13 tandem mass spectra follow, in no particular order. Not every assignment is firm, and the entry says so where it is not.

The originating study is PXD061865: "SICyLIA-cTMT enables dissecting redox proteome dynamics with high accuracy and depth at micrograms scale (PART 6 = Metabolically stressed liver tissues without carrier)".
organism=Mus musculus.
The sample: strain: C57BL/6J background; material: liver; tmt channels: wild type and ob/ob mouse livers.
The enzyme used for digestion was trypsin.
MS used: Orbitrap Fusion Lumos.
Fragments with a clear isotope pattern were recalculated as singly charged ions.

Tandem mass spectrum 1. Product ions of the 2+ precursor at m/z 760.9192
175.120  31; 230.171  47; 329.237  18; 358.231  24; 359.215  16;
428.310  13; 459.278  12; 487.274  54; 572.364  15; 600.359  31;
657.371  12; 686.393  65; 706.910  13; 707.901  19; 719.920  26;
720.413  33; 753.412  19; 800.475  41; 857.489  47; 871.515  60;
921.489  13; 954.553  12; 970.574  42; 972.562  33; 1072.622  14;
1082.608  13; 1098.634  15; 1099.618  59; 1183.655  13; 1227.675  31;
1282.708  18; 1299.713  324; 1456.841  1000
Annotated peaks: y(1) 175.12; y(8) 921.49; b(1) 358.23; b(2) 487.27; b(3) 600.36; b(5) 800.48; b(6) 871.52; b(7) 972.56; y(6)-CH4SO 657.37; y(8)-CH4SO 857.49; y(9)-CH4SO 970.57; y(10)-CH4SO 1099.62; b(7)-H2O 954.55; b(8)-H2O 1082.61; b(9)-CH4SO 1183.66; a(2) 459.28; a(3) 572.36; whole tag 230.17
Possible identities:
* [+229.1629]-QQ[+0.9840]ISLATQM[+15.9949]VR, probability 0.60
* [+229.1629]-Q[+0.9840]QISLATQM[+15.9949]VR, probability 0.35

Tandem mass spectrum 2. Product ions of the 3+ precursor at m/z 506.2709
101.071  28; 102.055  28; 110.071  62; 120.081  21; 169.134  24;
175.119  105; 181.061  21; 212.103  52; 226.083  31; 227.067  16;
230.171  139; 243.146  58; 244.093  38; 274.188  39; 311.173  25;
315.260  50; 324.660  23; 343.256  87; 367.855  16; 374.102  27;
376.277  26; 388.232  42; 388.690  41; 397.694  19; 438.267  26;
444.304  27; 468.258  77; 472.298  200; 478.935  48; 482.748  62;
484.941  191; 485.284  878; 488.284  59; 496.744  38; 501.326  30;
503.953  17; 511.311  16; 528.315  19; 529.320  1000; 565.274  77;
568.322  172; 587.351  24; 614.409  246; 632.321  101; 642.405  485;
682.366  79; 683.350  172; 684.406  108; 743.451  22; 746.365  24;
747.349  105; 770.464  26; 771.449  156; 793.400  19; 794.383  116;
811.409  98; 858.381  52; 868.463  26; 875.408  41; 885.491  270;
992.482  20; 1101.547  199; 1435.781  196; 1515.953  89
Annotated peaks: y(1) 175.12; y(2) 274.19; y(3) 388.23; y(4) 485.28; y(4)(2+) 243.15; y(5) 632.32; y(6) 747.35; y(7) 875.41; b(1) 343.26; b(2) 472.30; b(3) 529.32; b(4) 642.41; b(5) 770.46; b(6) 885.49; y(4)-NH3 468.26; y(5)-CH4SO 568.32; y(6)-CH4SO 683.35; y(7)-CH4SO 811.41; y(7)-NH3 858.38; b(3)-H2O 511.31; b(6)-NH3 868.46; a(1) 315.26; a(2) 444.30; a(3) 501.33; a(4) 614.41; prec-CH4SO(3+) 484.94; internal PN 212.10; internal QN[+0.9840] 244.09; internal PNV 311.17; Q immonium 101.07; E immonium 102.06; whole tag 230.17
Possible identities:
* [+229.1629]-IEGIQN[+0.9840]M[+15.9949]PNVR, probability 0.65
* [+229.1629]-IEGIQ[+0.9840]NM[+15.9949]PNVR, probability 0.35

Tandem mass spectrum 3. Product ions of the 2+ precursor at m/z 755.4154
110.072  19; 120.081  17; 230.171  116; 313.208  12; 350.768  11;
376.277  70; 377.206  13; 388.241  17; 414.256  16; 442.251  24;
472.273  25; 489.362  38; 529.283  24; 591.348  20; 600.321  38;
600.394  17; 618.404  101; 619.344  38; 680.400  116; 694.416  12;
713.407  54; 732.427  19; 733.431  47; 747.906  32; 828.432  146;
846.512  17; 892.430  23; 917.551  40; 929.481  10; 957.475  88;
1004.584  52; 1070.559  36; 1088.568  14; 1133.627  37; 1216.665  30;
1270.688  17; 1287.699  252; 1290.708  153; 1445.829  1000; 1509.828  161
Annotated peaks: y(1) 376.28; y(2) 489.36; y(3) 618.40; y(4) 733.43; y(5) 846.51; y(6) 917.55; y(7) 1004.58; y(8) 1133.63; b(1) 377.21; b(6) 892.43; y(3)-H2O 600.39; b(2)-CH4SO 442.25; b(3)-CH4SO 529.28; b(4)-CH4SO 600.32; b(5)-CH4SO 713.41; b(6)-CH4SO 828.43; b(7)-CH4SO 957.48; b(8)-CH4SO 1070.56; prec 1509.83; whole tag 230.17
Possible identities:
* [+229.1629]-M[+15.9949]ESALDQ[+0.9840]LK[+229.1629], probability 0.90
Mass error: +0.0 ppm

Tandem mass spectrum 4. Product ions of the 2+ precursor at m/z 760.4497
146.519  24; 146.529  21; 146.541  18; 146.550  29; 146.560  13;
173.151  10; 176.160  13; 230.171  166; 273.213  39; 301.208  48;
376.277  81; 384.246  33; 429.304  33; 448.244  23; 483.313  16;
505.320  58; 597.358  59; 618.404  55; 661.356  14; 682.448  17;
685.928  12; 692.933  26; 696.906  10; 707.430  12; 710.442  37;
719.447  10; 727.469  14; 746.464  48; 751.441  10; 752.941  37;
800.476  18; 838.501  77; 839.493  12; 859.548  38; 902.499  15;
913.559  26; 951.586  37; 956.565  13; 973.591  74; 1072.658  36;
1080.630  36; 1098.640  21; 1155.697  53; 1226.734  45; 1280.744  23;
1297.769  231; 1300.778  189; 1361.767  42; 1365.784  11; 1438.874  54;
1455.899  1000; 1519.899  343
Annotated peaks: y(1) 376.28; y(2) 505.32; y(3) 618.40; y(4) 746.46; y(5) 859.55; y(6) 973.59; y(7) 1072.66; b(1) 301.21; b(2) 448.24; b(4) 661.36; b(6) 902.50; y(6)-NH3 956.57; y(8)-CH4SO 1155.70; b(2)-CH4SO 384.25; b(3)-CH4SO 483.31; b(4)-CH4SO 597.36; b(5)-CH4SO 710.44; b(6)-CH4SO 838.50; b(7)-CH4SO 951.59; b(8)-CH4SO 1080.63; a(1) 273.21; prec-H2O(2+) 751.44; prec 1519.90; whole tag 230.17
Possible identities:
* [+229.1629]-AM[+15.9949]VNLQIQ[+0.9840]K[+229.1629], probability 0.99
Mass error: +0.2 ppm

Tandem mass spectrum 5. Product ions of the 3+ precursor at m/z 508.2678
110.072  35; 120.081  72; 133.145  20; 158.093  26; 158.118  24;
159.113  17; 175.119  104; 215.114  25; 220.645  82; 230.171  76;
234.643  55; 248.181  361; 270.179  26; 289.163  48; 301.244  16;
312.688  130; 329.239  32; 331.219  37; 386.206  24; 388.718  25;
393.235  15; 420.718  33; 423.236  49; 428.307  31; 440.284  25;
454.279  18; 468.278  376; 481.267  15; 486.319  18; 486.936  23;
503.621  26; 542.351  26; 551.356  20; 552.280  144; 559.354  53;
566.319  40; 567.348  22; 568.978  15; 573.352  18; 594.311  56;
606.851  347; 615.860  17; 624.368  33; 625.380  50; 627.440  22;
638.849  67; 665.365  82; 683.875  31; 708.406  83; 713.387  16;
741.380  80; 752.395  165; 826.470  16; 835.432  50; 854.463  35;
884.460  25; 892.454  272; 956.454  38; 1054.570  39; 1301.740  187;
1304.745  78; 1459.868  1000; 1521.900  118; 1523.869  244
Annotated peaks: y(1) 175.12; y(3) 423.24; y(4) 552.28; y(5) 665.37; y(6) 752.40; y(8) 956.45; b(1) 331.22; b(2) 468.28; b(2)(2+) 234.64; b(3) 567.35; b(4) 624.37; b(4)(2+) 312.69; b(5)(2+) 386.21; y(1)-NH3 158.09; y(7)-CH4SO 835.43; y(8)-CH4SO 892.45; b(6)-H2O(2+) 420.72; a(2) 440.28; prec-CH4SO(3+) 486.94; H immonium 110.07; F immonium 120.08; whole tag 230.17
Possible identities:
* [+229.1629]-THVGM[+15.9949]SIQ[+0.9840]TFR, probability 0.99
Mass error: +0.2 ppm

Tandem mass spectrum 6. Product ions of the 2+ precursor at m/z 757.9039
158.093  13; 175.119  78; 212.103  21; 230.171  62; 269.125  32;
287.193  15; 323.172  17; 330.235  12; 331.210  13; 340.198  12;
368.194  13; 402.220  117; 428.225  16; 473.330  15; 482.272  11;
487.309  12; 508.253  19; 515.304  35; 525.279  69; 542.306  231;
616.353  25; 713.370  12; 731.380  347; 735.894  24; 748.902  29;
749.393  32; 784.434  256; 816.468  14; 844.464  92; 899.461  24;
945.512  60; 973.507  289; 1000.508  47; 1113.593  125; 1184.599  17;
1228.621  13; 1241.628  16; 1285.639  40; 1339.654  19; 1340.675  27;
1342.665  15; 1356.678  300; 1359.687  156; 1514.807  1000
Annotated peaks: y(1) 175.12; y(3) 331.21; y(5) 542.31; y(7) 784.43; y(8) 899.46; y(9) 1000.51; y(10) 1113.59; y(11) 1228.62; b(1) 287.19; b(2) 402.22; b(3) 515.30; b(4) 616.35; b(5) 731.38; b(6) 844.46; b(7) 973.51; b(9) 1184.60; b(10) 1241.63; y(1)-NH3 158.09; y(4)-NH3 428.23; y(5)-NH3 525.28; b(5)-H2O 713.37; a(3) 487.31; a(6) 816.47; a(7) 945.51; prec-H2O(2+) 748.90; prec-NH3(2+) 749.39; prec 1514.81; internal PN 212.10; internal PNG 269.13; internal PNGV 368.19; whole tag 230.17
Possible identities:
* [+229.1629]-GN[+0.9840]LTDLEPNGVR, probability 0.99
Mass error: -0.4 ppm

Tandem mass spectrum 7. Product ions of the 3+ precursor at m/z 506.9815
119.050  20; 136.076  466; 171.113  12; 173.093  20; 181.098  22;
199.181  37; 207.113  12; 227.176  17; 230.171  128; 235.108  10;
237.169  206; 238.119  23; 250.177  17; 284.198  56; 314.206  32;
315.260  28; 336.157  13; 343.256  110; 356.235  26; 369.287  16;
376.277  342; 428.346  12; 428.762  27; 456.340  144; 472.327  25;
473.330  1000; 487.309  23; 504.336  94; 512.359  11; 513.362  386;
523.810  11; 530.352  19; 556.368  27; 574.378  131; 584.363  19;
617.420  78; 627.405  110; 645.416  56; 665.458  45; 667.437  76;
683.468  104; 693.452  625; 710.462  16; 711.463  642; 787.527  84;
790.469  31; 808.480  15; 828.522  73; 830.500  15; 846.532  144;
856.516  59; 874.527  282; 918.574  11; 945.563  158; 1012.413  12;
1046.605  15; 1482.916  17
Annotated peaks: y(1) 376.28; y(2) 473.33; y(2)(2+) 237.17; y(3) 574.38; y(4) 645.42; y(5) 808.48; b(1) 343.26; b(2) 456.34; b(3) 513.36; b(5) 711.46; b(6) 874.53; b(7) 945.56; b(8) 1046.61; y(3)-H2O 556.37; y(4)-H2O 627.41; y(4)-H2O(2+) 314.21; y(5)-H2O 790.47; b(5)-H2O 693.45; b(6)-H2O 856.52; a(1) 315.26; a(2) 428.35; a(5) 683.47; a(6) 846.53; internal LG 171.11; internal AT 173.09; internal YA-CO 207.11; internal YA 235.11; internal TYA 336.16; Y immonium 136.08; whole tag 230.17
Possible identities:
* [+229.1629]-LLGPTYATPK[+229.1629], probability 0.99
Mass error: +0.2 ppm

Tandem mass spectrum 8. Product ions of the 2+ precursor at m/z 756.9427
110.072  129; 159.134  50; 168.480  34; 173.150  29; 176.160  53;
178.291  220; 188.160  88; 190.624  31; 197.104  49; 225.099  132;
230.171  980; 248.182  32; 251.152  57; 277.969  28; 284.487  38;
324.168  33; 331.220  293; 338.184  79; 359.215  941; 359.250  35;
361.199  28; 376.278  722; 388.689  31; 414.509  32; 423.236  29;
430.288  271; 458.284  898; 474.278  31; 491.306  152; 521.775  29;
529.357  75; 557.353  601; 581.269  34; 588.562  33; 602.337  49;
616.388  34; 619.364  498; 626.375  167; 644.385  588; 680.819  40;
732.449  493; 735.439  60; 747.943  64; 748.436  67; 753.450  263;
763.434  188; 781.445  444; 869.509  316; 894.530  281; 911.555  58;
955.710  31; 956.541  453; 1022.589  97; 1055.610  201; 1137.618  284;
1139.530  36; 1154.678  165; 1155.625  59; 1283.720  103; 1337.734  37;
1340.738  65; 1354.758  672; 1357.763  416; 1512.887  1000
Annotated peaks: y(1) 376.28; y(2) 491.31; y(3) 619.36; y(4) 732.45; y(5) 869.51; y(6) 956.54; y(7) 1055.61; y(8) 1154.68; b(1) 359.22; b(2) 458.28; b(3) 557.35; b(4) 644.39; b(5) 781.45; b(6) 894.53; b(7) 1022.59; b(8) 1137.62; y(1)-NH3 359.25; y(2)-NH3 474.28; y(3)-NH3 602.34; b(4)-H2O 626.38; b(5)-H2O 763.43; a(1) 331.22; a(2) 430.29; a(3) 529.36; a(4) 616.39; a(5) 753.45; prec-H2O(2+) 747.94; prec-NH3(2+) 748.44; prec 1512.89; internal SH-CO 197.10; internal SH 225.10; internal HL 251.15; internal VSH 324.17; internal SHL 338.18; internal VVSH 423.24; H immonium 110.07; whole tag 230.17
Possible identities:
* [+229.1629]-Q[+0.9840]VVSHLQDK[+229.1629], probability 0.99
Mass error: -0.3 ppm

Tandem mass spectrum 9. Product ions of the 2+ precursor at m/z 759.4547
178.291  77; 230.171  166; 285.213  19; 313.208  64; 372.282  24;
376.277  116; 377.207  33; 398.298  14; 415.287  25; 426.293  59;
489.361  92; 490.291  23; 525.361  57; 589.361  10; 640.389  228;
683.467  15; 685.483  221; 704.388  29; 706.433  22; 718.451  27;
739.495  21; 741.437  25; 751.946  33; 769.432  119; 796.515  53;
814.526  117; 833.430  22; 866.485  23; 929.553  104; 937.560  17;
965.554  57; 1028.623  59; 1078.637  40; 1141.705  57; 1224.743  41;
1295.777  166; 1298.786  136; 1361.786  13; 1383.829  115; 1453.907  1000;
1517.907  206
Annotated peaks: y(1) 376.28; y(2) 489.36; y(4) 685.48; y(5) 814.53; y(6) 929.55; y(7) 1028.62; y(8) 1141.71; b(1) 377.21; b(2) 490.29; b(3) 589.36; b(4) 704.39; b(5) 833.43; y(5)-H2O 796.52; b(2)-CH4SO 426.29; b(3)-CH4SO 525.36; b(4)-CH4SO 640.39; b(5)-CH4SO 769.43; b(6)-CH4SO 866.49; b(7)-CH4SO 965.55; b(8)-CH4SO 1078.64; prec 1517.91; whole tag 230.17
Possible identities:
* [+229.1629]-M[+15.9949]LVDEPVLK[+229.1629], probability 0.99
Mass error: +0.5 ppm

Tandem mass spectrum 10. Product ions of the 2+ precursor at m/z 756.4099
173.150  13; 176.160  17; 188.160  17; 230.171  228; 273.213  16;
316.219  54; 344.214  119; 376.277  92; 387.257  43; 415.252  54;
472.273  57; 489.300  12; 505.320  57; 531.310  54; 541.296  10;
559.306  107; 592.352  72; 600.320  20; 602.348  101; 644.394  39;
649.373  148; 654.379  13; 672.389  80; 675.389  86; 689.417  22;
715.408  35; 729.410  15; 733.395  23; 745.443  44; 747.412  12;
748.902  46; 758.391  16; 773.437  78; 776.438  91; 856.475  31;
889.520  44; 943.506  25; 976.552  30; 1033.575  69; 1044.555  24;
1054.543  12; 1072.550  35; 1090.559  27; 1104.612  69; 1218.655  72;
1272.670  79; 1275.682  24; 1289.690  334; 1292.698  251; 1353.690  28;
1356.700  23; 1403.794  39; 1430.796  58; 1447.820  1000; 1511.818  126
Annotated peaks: y(1) 376.28; y(2) 505.32; y(3) 592.35; b(1) 344.21; b(2) 415.25; b(3) 472.27; b(4) 559.31; b(5) 672.39; b(6) 773.44; y(4)-CH4SO 675.39; y(5)-CH4SO 776.44; y(6)-CH4SO 889.52; y(7)-CH4SO 976.55; y(8)-CH4SO 1033.58; y(9)-CH4SO 1104.61; b(4)-H2O 541.30; b(5)-H2O 654.38; b(7)-CH4SO 856.48; b(8)-CH4SO 943.51; b(9)-CH4SO 1072.55; a(1) 316.22; a(2) 387.26; a(4) 531.31; a(5) 644.39; a(6) 745.44; prec-H2O(2+) 747.41; prec 1511.82; whole tag 230.17
Possible identities:
* [+229.1629]-NAGSLTM[+15.9949]SEK[+229.1629], probability 0.99
Mass error: -1.0 ppm

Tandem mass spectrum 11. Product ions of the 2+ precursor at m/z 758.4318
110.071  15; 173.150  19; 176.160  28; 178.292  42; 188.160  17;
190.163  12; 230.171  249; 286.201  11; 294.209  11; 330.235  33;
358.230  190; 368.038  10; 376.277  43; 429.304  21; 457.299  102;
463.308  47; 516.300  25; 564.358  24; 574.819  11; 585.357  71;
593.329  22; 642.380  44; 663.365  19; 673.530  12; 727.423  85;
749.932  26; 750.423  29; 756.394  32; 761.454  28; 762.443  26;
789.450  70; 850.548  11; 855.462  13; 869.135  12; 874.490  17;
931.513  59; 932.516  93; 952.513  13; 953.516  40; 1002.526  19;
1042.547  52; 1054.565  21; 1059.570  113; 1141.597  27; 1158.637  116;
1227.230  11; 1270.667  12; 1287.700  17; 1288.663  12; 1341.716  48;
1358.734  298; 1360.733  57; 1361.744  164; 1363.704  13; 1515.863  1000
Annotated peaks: y(1) 376.28; y(2) 463.31; y(3) 564.36; y(4) 727.42; y(5) 874.49; y(6) 931.51; y(7) 1059.57; y(8) 1158.64; b(1) 358.23; b(2) 457.30; b(3) 585.36; b(4) 642.38; b(5) 789.45; b(6) 952.51; y(7)-NH3 1042.55; a(1) 330.24; a(2) 429.30; a(5) 761.45; prec 1515.86; whole tag 230.17
Possible identities:
* [+229.1629]-QVQGFYTSK[+229.1629], probability 0.99
Mass error: -0.5 ppm

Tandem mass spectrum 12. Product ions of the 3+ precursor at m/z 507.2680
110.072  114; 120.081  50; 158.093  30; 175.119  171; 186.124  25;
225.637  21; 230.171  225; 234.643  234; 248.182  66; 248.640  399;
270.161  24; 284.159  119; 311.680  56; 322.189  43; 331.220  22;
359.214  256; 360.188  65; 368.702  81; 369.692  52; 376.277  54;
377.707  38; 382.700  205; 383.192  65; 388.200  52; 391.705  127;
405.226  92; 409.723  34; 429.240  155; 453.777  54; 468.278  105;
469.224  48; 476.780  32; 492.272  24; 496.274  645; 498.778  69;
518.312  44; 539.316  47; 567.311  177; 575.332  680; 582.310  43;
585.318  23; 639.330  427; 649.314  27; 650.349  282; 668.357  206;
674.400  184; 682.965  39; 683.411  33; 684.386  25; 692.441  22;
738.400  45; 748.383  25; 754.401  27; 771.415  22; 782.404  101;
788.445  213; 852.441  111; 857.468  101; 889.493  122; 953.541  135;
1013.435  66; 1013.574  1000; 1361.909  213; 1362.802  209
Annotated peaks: y(1) 175.12; y(2) 322.19; y(3) 469.22; y(4) 582.31; y(5) 639.33; y(6) 738.40; y(7) 852.44; b(1) 359.21; b(2) 496.27; b(2)(2+) 248.64; b(3) 567.31; b(3)(2+) 284.16; b(4) 668.36; b(5) 782.40; b(5)(2+) 391.71; y(1)-NH3 158.09; y(3)-CH4SO 405.23; y(4)-CH4SO 518.31; y(5)-CH4SO 575.33; y(6)-CH4SO 674.40; y(7)-CH4SO 788.45; y(8)-CH4SO 889.49; b(4)-H2O 650.35; b(5)-H2O(2+) 382.70; b(5)-NH3(2+) 383.19; a(1) 331.22; a(2) 468.28; a(3) 539.32; H immonium 110.07; F immonium 120.08; whole tag 230.17
Possible identities:
* [+229.1629]-Q[+0.9840]HATNVGIM[+15.9949]FR, probability 0.99
Mass error: +0.4 ppm

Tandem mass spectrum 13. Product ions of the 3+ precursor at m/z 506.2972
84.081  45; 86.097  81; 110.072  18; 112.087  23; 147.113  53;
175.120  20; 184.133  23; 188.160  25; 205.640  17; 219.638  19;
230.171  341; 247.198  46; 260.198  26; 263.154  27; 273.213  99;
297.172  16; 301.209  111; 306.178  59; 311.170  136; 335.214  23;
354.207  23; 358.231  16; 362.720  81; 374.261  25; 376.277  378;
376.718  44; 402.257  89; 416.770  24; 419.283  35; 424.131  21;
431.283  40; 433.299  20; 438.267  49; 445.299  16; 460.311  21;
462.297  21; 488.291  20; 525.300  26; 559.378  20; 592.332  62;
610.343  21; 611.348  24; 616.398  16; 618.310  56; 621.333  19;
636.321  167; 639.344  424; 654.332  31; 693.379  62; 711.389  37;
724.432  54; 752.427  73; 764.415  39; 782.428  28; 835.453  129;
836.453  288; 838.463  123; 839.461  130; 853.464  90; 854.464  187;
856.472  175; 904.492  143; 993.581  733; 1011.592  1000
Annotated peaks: y(1) 376.28; b(1) 301.21; b(2) 438.27; b(2)(2+) 219.64; b(3) 525.30; b(3)(2+) 263.15; b(7) 993.58; b(7)-H2O(2+) 488.29; a(1) 273.21; L/I immonium 86.10; H immonium 110.07; R-NH3 immonium 112.09; whole tag 230.17
Possible identities:
* [+229.1629]-AHSLARQM[+15.9949]K[+229.1629] with an M+1 precursor, probability 0.65
* [+229.1629]-AHSLARQ[+0.9840]M[+15.9949]K[+229.1629], probability 0.05
* other, probability 0.30